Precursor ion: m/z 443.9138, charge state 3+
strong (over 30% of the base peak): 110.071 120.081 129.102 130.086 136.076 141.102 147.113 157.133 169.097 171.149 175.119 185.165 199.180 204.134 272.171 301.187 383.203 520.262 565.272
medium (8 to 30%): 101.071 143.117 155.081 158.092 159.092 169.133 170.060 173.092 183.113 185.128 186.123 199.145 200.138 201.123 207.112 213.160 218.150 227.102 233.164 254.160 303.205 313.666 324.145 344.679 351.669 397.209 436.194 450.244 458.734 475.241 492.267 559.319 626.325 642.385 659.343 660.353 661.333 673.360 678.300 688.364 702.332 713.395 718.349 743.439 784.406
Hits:
  RPEHPAVELPGK (prob. 99%)
Backbone bonds with an ion: 8 of 11; Residues the ladder does not order: R1-P2, P5-A6, V7-E8
Fragment assignments:
  147.11 y_1 +K
  204.13 y_2 +G
  301.19 y_3 +P
  642.39 y_6 +VEL
  254.16 b_2 +RP
  383.20 b_3 +E
  520.26 b_4 +H
  344.68 b_6++ +PA
  458.73 b_8++ +VE
  129.10 y_1-H2O
  130.09 y_1-NH3
  186.12 y_2-H2O
  492.27 a_4
  397.21 int PAVE
  110.07 imm H

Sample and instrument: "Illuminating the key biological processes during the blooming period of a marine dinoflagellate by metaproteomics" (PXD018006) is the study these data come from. Organism(s): Prorocentrum donghaiense. Recorded for this sample: material: cells (field phytoplankton); setting: coastal sea, dinoflagellate bloom area; extract: tryptic peptides, high-pH reversed-phase fraction. Digested with trypsin. Instrument: Q Exactive HF; fragmentation: HCD.